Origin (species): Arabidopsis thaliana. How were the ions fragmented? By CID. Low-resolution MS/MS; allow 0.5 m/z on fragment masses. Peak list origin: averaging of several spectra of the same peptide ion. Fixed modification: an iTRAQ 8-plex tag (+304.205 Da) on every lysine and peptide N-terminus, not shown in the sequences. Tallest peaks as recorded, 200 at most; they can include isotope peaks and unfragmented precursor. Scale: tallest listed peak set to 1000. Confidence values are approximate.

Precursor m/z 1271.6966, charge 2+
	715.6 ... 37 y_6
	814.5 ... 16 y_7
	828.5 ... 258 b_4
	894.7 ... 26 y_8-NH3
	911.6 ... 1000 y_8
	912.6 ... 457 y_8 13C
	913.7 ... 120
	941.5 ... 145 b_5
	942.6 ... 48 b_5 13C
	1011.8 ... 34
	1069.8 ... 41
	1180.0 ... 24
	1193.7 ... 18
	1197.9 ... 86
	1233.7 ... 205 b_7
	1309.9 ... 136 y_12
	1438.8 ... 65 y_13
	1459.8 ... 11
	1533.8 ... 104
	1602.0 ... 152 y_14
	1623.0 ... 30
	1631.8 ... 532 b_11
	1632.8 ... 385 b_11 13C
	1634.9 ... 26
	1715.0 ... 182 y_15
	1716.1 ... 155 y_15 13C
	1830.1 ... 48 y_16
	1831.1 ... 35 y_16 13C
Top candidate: FFNDIYELEGVPVVTVQLR (probable, 90%)
Modifications: only the fixed ones
Molecular formula: C112[13C]7H184N27[15N]O33
Bonds covered: 8 of 18
Order not shown by the fragments: F1-N3, L8-V11, V14-R19